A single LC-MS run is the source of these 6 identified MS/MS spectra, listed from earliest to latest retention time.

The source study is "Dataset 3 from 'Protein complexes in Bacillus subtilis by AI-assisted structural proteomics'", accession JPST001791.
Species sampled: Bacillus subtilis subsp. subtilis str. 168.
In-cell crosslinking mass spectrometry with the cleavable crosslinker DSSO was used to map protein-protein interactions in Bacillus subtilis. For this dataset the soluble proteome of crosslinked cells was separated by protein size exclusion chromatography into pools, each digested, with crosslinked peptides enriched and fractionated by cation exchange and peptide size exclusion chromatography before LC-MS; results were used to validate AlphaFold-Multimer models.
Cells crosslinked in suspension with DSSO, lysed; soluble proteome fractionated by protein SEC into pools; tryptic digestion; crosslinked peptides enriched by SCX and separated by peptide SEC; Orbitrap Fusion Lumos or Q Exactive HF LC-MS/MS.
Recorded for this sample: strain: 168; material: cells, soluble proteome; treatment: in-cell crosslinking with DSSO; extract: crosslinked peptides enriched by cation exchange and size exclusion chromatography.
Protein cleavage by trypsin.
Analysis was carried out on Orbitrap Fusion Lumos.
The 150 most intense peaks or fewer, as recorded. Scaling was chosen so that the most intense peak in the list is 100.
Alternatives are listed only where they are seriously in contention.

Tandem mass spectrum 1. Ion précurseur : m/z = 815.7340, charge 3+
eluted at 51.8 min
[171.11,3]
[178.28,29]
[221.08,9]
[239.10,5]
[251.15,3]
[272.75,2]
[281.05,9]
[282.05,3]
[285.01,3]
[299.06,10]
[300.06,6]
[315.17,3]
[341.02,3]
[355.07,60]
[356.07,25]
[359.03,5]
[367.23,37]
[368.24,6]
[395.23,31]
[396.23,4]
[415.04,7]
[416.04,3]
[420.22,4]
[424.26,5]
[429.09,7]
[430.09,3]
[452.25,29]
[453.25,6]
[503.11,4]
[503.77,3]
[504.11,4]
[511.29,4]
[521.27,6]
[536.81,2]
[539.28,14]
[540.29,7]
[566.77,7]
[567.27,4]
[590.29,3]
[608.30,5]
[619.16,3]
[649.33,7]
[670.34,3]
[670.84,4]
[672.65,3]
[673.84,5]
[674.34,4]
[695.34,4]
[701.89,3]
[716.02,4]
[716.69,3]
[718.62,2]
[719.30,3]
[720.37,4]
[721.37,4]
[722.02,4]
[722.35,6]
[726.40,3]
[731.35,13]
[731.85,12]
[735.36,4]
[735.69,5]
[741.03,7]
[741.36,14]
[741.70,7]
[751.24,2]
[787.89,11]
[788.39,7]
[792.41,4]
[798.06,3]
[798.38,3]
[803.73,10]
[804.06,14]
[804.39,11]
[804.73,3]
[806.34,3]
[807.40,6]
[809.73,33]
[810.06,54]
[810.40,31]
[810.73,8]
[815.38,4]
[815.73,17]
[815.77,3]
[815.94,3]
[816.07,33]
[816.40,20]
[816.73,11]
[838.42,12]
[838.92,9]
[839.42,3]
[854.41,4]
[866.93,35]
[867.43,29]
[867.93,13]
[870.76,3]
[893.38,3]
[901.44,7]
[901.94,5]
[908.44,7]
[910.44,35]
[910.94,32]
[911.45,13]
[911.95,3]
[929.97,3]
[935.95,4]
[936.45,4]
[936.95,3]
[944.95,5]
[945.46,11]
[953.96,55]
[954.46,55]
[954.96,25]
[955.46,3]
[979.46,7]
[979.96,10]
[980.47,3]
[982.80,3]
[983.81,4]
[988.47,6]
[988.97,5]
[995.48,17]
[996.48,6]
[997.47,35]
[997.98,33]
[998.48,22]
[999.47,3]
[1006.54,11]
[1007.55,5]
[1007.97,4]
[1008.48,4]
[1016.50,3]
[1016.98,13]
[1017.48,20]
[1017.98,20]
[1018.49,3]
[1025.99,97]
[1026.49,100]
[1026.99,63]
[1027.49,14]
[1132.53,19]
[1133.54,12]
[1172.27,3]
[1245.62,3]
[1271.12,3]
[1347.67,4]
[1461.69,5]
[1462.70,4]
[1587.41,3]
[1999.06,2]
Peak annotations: 1026.49 = y21^2+i, 1025.99 = y21^2, 1026.99 = y21^2+2i, 953.96 = y19^2, 954.46 = y19^2+i, 810.06 = parent-17^3, 367.23 = a4, 910.44 = y18^2, 997.47 = y20^2, 866.93 = y17^2, 809.73 = parent-18^3, 997.98 = y20^2+i, 816.07 = parent^3+i, 910.94 = y18^2+i, 810.40 = parent-17^3+i, 395.23 = b4, 867.43 = y17^2+i, 452.25 = b5, 954.96 = y19^2+2i, 998.48 = y20^2+2i, 1017.48 = y21-17^2, 816.40 = parent^3+2i, 1017.98 = y21-17^2+i, 1132.53 = y11, 815.73 = parent^3, 995.48 = y10, 539.28 = b6, 1027.49 = y21^2+3i, 741.36 = y23^3+i, 911.45 = y18^2+2i, 867.93 = y17^2+2i, 1016.98 = y21-18^2, 731.35 = y14^2, 1133.54 = y11+i, 838.42 = y16^2, 731.85 = y14^2+i, 787.89 = y15^2, 816.73 = parent^3+3i, 945.46 = y19-18^2+i, 838.92 = y16^2+i, 810.73 = parent-17^3+2i, 788.39 = y15^2+i, 901.44 = y18-18^2, 540.29 = b6+i, 908.44 = y9, 741.03 = y23^3, 566.77 = y11^2, 649.33 = y6, 741.70 = y23^3+2i, 368.24 = a4+i, 996.48 = y10+i, 807.40 = y8, 988.47 = y20-18^2, 722.35 = y22^3+i, 521.27 = b6-18, 453.25 = b5+i, 901.94 = y18-18^2+i, 944.95 = y19-18^2, 608.30 = b7-18, 988.97 = y20-18^2+i, 424.26 = a5, 1461.69 = y14, 673.84 = y13^2, 396.23 = b4+i, 722.02 = y22^3, 1462.70 = y14+i, 695.34 = b8-18, 420.22 = y4, 854.41 = b18-18^2, 674.34 = y13^2+i, 567.27 = y11^2+i, 511.29 = a6, 720.37 = y7, 955.46 = y19^2+3i, 839.42 = y16^2+2i, 251.15 = internal IH, 1018.49 = y21-17^2+2i, 911.95 = y18^2+3i, 171.11 = internal IG, 1245.62 = y12, 315.17 = internal GLGS
Top hit: (pyro)-QIGLGSSSGTIDTIHSTSATQSTGR
Estimated probability: 0.99
Chemical formula: C99H165N31O41 | Monoisotopic mass: 2444.1779 Da | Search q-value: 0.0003

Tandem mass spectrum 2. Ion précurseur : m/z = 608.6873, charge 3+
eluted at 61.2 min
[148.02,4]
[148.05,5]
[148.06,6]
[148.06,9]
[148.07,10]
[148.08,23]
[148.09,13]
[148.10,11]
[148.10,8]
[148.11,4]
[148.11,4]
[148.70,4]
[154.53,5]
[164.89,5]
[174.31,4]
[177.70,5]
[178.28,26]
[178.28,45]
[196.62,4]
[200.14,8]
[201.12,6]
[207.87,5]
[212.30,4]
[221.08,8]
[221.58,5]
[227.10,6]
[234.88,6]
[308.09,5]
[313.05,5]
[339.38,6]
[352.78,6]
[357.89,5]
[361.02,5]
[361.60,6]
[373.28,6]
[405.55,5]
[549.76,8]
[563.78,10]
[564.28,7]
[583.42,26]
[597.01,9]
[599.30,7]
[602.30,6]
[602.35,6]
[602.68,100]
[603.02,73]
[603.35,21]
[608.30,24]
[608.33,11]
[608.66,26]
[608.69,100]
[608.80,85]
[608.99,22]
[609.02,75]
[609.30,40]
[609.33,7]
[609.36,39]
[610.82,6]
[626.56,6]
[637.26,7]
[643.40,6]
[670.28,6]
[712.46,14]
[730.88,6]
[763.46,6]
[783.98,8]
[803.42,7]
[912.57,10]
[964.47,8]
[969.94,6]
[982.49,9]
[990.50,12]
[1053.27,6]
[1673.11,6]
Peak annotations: 608.69 = parent^3, 602.68 = parent-18^3, 609.02 = parent^3+i, 603.02 = parent-18^3+i, 609.36 = parent^3+2i, 583.42 = y5, 603.35 = parent-18^3+2i, 712.46 = y6, 912.57 = y8, 982.49 = b9-17, 783.98 = y14^2, 373.28 = y3
Top hit: QEALKVDQSLEPLLLK
Estimated probability: 0.90
Chemical formula: C82H142N20O26 | Monoisotopic mass: 1823.0404 Da | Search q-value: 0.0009

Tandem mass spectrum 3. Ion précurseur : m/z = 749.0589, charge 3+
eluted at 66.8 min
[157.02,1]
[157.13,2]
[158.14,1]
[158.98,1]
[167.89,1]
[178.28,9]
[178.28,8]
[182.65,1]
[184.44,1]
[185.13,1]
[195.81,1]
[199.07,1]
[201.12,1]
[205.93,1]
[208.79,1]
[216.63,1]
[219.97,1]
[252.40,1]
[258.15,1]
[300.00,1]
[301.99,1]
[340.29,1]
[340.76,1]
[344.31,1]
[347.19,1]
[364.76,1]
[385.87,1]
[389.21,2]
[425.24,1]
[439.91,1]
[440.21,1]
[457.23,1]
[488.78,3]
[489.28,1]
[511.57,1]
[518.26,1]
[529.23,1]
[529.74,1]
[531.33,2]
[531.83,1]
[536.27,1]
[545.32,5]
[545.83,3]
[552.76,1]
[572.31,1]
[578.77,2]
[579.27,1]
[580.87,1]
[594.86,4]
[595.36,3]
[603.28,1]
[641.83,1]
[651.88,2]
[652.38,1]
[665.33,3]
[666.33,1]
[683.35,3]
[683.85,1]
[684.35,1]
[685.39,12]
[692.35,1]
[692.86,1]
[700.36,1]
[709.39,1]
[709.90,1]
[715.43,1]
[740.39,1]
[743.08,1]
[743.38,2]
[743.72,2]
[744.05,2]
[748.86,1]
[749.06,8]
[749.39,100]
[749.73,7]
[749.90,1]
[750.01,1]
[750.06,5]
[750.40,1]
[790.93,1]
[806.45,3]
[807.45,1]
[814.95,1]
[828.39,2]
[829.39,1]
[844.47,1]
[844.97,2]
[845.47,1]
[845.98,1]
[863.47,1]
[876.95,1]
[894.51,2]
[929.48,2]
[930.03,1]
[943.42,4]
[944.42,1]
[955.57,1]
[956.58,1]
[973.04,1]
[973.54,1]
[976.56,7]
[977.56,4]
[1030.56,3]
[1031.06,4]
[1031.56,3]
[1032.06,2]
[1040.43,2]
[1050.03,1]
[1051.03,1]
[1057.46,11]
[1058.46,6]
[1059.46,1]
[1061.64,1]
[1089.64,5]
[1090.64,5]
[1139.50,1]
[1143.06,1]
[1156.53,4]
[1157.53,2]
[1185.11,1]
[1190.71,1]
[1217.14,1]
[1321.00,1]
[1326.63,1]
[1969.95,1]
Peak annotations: 1057.46 = y9, 749.06 = parent^3, 976.56 = b10, 1058.46 = y9+i, 1089.64 = b11, 545.32 = b11^2, 1090.64 = b11+i, 977.56 = b10+i, 594.86 = b12^2, 943.42 = y8, 1156.53 = y10, 595.36 = b12^2+i, 806.45 = b8, 545.83 = b11^2+i, 665.33 = y6, 488.78 = b10^2, 1157.53 = y10+i, 743.38 = parent-17^3, 828.39 = y7, 389.21 = y4, 578.77 = y10^2, 743.72 = parent-17^3+i, 1040.43 = y9-17, 744.05 = parent-17^3+2i, 651.88 = b13^2, 1059.46 = y9+2i, 666.33 = y6+i, 579.27 = y10^2+i, 518.26 = y5, 709.39 = b14^2, 489.28 = b10^2+i, 652.38 = b13^2+i, 829.39 = y7+i, 529.23 = y9^2, 1061.64 = a11, 944.42 = y8+i, 709.90 = b14^2+i, 790.93 = b15^2, 1326.63 = y12, 258.15 = y2-17, 1139.50 = y10-17, 807.45 = b8+i, 529.74 = y9^2+i, 440.21 = internal PVGAD, 1050.03 = b20^2
Top hit: LPRPVGADLGLVNDYFEGGQK
Estimated probability: 0.99
Chemical formula: C101H157N27O31 | Monoisotopic mass: 2244.1539 Da | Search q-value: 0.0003

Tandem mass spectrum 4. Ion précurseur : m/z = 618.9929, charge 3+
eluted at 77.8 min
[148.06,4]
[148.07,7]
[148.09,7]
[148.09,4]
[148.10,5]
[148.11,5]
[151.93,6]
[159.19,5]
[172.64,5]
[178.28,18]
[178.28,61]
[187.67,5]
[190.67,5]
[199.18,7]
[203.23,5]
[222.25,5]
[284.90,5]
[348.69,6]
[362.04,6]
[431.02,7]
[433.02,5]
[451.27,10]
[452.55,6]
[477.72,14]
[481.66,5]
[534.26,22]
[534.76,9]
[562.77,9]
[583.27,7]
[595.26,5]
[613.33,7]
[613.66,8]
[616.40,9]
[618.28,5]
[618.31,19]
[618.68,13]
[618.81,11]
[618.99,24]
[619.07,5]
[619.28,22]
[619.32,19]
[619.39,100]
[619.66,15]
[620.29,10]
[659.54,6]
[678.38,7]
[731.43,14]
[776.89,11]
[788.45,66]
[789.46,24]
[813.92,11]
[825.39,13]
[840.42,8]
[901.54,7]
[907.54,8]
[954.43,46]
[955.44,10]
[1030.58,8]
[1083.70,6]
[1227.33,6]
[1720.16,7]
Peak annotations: 788.45 = y8, 954.43 = b8, 789.46 = y8+i, 618.99 = parent^3, 534.26 = b9^2, 619.32 = parent^3+i, 619.66 = parent^3+2i, 731.43 = y7, 477.72 = b8^2, 825.39 = b7, 776.89 = b14^2, 955.44 = b8+i, 451.27 = y9^2, 616.40 = y6, 562.77 = b10^2, 534.76 = b9^2+i, 1030.58 = y10, 583.27 = b5, 901.54 = y9
Top hit: MSNHILEELGDSILGVK
Estimated probability: 0.90
Chemical formula: C80H135N21O27S | Monoisotopic mass: 1853.9557 Da | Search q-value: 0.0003

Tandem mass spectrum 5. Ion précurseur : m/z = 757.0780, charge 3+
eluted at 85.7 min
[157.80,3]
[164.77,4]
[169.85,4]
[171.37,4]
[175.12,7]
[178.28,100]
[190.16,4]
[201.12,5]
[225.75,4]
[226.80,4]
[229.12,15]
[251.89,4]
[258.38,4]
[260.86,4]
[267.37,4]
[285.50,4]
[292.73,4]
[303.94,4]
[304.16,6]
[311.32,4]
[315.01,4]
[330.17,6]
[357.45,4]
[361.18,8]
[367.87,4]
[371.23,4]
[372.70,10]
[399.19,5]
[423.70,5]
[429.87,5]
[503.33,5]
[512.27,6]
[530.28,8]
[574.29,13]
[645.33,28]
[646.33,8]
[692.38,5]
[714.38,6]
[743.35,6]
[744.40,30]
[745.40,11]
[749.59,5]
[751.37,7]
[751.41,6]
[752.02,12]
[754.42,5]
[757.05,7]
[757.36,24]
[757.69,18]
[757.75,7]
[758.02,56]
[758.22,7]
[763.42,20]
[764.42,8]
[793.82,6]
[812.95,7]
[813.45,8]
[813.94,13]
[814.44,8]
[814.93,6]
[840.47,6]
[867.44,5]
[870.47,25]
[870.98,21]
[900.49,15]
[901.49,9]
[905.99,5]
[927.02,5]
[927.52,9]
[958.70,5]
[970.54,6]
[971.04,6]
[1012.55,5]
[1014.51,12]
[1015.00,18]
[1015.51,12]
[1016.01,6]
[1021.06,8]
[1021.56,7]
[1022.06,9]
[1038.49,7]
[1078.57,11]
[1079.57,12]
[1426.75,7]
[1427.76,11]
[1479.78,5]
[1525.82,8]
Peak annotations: 744.40 = y7, 645.33 = y6, 870.47 = y16^2, 870.98 = y16^2+i, 763.42 = b14^2, 229.12 = b2, 900.49 = y9, 574.29 = y5, 813.94 = y15^2, 745.40 = y7+i, 1427.76 = b13+i, 1078.57 = y20^2, 372.70 = y7^2, 901.49 = y9+i, 927.52 = y17^2+i, 1022.06 = y19^2+2i, 1525.82 = b14, 1021.06 = y19^2, 530.28 = b5, 814.44 = y15^2+i, 361.18 = y3, 813.45 = b15^2+i, 646.33 = y6+i, 175.12 = y1, 1426.75 = b13, 812.95 = b15^2, 1021.56 = y19^2+i, 751.41 = parent-17^3, 970.54 = y18^2, 814.93 = y15^2+2i, 971.04 = y18^2+i, 512.27 = b5-18, 330.17 = b3, 1479.78 = y14, 927.02 = y17^2, 754.42 = b14-18^2, 1012.55 = y19-17^2, 399.19 = b4-18, 201.12 = a2
Top hit: IDTSIIFITHDLGVVANVADR
Estimated probability: 0.99
Chemical formula: C101H165N27O32 | Monoisotopic mass: 2268.2114 Da | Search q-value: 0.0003

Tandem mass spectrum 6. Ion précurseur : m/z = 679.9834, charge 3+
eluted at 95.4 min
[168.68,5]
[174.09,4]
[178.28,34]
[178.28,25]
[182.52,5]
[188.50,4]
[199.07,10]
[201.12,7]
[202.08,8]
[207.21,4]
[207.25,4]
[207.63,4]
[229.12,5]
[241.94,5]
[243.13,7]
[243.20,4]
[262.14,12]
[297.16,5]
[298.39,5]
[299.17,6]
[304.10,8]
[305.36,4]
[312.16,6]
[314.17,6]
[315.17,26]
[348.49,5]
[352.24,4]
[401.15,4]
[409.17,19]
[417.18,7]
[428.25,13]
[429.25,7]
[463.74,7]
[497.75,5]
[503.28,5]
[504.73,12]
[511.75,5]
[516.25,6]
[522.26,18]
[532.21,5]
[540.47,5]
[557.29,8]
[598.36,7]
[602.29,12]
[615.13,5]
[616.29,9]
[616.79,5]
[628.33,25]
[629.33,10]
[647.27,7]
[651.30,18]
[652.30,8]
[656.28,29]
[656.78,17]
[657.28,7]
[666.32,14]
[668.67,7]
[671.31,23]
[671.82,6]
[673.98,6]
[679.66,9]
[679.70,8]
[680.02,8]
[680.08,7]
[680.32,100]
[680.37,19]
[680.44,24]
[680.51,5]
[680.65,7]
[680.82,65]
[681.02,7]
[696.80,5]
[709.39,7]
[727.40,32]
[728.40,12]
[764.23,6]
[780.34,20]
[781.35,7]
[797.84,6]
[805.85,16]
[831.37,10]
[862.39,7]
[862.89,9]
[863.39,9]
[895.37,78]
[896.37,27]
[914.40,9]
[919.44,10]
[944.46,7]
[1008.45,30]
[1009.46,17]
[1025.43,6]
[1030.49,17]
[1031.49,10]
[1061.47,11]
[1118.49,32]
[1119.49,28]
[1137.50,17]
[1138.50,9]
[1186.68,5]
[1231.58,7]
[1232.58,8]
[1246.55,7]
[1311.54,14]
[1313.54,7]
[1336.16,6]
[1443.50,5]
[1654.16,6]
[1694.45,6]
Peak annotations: 895.37 = y7, 727.40 = b7, 1008.45 = y8, 656.28 = y10^2, 896.37 = y7+i, 315.17 = b3, 628.33 = b6, 780.34 = y6, 409.17 = y3, 522.26 = y4, 651.30 = y5, 1009.46 = y8+i, 1137.50 = y9, 1030.49 = b9, 656.78 = y10^2+i, 805.85 = y13^2, 1311.54 = y10, 428.25 = b4, 504.73 = y8^2, 262.14 = y2, 728.40 = b7+i, 629.33 = b6+i, 1031.49 = b9+i, 831.37 = y7-64, 862.89 = y14^2+i, 1138.50 = y9+i, 863.39 = y14^2+2i, 304.10 = internal C[+71.0371]E, 202.08 = b2, 652.30 = y5+i, 557.29 = b5, 709.39 = b7-18, 781.35 = y6+i, 429.25 = b4+i, 647.27 = y10-18^2, 243.13 = internal IE, 657.28 = y10^2+2i, 201.12 = internal SL, 944.46 = y8-64, 417.18 = internal C[+71.0371]EL, 862.39 = y14^2, 673.98 = parent-18^3, 314.17 = internal IEA, 516.25 = internal VC[+71.0371]EL, 532.21 = internal C[+71.0371]ELD, 229.12 = internal LD, 696.80 = y11-18^2, 297.16 = b3-18, 174.09 = a2
Top hit: NSLIEAVC[+71.0371]ELDEELM[+15.9949]DK
Estimated probability: 0.90